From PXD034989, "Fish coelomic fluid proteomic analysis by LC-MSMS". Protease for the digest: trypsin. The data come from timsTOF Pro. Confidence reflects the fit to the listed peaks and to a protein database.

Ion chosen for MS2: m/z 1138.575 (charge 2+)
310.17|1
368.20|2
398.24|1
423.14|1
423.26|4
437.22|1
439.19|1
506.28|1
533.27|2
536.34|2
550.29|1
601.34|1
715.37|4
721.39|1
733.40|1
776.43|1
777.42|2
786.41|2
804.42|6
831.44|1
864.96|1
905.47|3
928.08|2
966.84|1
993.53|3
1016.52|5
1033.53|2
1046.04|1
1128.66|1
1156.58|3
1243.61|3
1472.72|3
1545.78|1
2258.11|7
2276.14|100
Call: GQSLFSLATQSYDNDLLLYK (near certain)
Chemical formula: C103H158N24O34 | Calculated monoisotopic mass: 2275.1372 Da | Explained intensity: 80% | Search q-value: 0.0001 | Precursor neutral mass: 2275.135 Da | Order taken from the database: G1-Q2, S3-F5, S6-A8, D13-L16, Y19-K20
Fragment matches: y2 310.17 | y3 423.26 | b5 533.27 | y4 536.34 | b7-H2O 715.37 | a8 776.43 | b8-H2O 786.41 | b8 804.42 | b9 905.47 | y8 993.53 | b10 1033.53 | y18²⁺ 1046.04 | y9 1156.58 | y10 1243.61 | y12 1472.72 | parent 2276.14